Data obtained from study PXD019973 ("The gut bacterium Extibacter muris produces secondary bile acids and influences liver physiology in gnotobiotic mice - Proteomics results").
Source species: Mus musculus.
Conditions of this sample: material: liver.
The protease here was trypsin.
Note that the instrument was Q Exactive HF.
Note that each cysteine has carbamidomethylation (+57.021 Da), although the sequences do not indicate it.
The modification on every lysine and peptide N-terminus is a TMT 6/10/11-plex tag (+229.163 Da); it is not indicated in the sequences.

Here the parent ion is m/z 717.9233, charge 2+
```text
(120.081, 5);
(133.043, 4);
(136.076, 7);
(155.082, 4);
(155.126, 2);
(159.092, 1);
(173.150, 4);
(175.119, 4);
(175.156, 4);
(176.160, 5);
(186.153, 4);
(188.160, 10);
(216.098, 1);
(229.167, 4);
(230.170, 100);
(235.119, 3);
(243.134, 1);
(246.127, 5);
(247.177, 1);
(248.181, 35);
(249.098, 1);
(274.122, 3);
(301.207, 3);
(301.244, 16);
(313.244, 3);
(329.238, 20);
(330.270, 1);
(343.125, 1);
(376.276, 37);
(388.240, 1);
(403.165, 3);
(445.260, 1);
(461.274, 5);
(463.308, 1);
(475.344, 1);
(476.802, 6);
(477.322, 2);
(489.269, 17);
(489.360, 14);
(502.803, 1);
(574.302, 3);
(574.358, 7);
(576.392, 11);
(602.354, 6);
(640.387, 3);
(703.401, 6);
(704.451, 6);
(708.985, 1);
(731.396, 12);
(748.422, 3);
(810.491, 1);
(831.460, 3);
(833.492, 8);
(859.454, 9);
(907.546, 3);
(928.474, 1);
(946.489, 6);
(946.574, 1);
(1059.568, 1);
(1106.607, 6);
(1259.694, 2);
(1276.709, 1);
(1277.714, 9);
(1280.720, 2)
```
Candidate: VCLEQSLK
Confidence: 99%
Other contenders: n/a
Mods: only the fixed ones; Monoisotopic mass: 1433.8318 Da; Mass error: +0.2 ppm; Matched intensity: 68%; Neutral mass: 1433.832 Da; Order taken from the database: none
Marked peaks:
230.170: whole tag
376.276: y1
329.238: b1
489.269: b2
301.244: a1
489.360: y2
731.396: b4
576.392: y3
859.454: b5
833.492: y5
574.358: a3
1106.607: y7
602.354: b3
703.401: a4
946.489: b6
704.451: y4
461.274: a2
246.127: int(CL-CO)
133.043: imm(C(cam))
403.165: int(CLE)
274.122: int(CL)
831.460: a5
243.134: int(LE)
946.574: y6
928.474: b6-H2O
1059.568: b7
216.098: int(QS)